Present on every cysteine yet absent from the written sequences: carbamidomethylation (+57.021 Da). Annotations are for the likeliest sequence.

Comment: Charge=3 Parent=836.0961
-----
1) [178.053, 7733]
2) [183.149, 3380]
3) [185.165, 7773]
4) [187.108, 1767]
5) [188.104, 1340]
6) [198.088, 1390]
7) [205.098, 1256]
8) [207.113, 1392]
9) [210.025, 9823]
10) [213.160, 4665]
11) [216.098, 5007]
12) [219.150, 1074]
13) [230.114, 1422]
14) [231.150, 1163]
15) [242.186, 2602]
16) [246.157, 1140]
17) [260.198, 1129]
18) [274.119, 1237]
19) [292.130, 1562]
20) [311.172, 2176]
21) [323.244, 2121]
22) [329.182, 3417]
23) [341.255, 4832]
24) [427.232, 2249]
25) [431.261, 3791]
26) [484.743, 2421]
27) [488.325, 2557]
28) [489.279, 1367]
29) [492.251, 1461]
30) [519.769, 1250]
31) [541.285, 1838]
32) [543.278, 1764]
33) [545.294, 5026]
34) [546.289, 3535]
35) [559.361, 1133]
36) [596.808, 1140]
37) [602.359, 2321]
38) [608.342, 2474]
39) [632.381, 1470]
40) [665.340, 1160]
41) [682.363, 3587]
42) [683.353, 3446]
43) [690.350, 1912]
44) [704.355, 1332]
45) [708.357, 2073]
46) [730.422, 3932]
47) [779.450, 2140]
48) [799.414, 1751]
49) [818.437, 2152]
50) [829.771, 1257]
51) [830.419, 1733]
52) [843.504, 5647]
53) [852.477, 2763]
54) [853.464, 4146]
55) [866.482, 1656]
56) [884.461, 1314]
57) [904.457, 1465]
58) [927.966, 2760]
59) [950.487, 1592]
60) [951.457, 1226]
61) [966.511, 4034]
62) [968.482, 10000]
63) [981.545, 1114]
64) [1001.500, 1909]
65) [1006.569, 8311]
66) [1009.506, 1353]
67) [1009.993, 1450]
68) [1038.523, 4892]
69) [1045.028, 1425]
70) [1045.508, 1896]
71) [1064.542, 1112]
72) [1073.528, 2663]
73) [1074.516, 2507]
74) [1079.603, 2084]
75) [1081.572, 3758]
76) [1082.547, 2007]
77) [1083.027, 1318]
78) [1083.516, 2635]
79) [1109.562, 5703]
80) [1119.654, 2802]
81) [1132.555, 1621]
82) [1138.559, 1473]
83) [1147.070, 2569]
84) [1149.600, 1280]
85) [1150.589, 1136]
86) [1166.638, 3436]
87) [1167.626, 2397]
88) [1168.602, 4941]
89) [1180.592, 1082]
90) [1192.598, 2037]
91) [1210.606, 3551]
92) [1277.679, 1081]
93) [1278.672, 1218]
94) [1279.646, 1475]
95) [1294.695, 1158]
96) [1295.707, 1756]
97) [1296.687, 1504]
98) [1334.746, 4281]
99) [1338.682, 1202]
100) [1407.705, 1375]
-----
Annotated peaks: 260.198 (y2) | 431.261 (y4) | 546.289 (y5) | 683.353 (y6) | 853.464 (y8) | 427.232 (y8²⁺) | 1167.626 (y11) | 1083.027 (y21²⁺) | 1132.555 (y22²⁺) | 242.186 (b2) | 341.255 (b3) | 488.325 (b4) | 632.381 (b6) | 779.450 (b7) | 866.482 (b8) | 1038.523 (b10) | 519.769 (b10²⁺) | 1109.562 (b11) | 1210.606 (b12) | 1338.682 (b13) | 950.487 (y9-NH3) | 1149.600 (y11-H2O) | 1150.589 (y11-NH3) | 1277.679 (y12-H2O) | 690.350 (y13-NH3²⁺) | 1074.516 (y21-NH3²⁺) | 1180.592 (y23-NH3²⁺) | 323.244 (b3-H2O) | 1192.598 (b12-H2O) | 596.808 (b12-H2O²⁺) | 1407.705 (b14-H2O) | 704.355 (b14-H2O²⁺) | 1081.572 (a11) | 829.771 (precursor-H2O³⁺) | 274.119 (internal-FGS-H2O) | 292.130 (internal-FGS) | 311.172 (internal-QSL-H2O) | 329.182 (internal-QSL) | 1278.672 (y12-H2O isotope)
Candidate: KLVFGSFSGDATQSLNGLHN[Deamidated]GNLK as its M+1 isotope (high)
Formula: C110H173N31O36; Calculated mass: 2504.2660 Da; Intensity explained: 34%; Cleavages seen: 15 of 23; Observed mass: 2505.266 Da (M+1 peak); Order not shown by the fragments: K1-L2, G5-S6, G9-D10, S14-N16, G17-L18, G21-N22, L23-K24

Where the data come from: Material from Arabidopsis thaliana was analysed. Arabidopsis plants expressing tagged URT1 or a mutant form (m1URT1) were used for immunoprecipitation with formaldehyde crosslinking, followed by LC-MS/MS to find URT1 interacting proteins. Tagged-URT1 pull-downs were compared with control pull-downs from Col-0 or GFP-only plants. Enzyme: trypsin.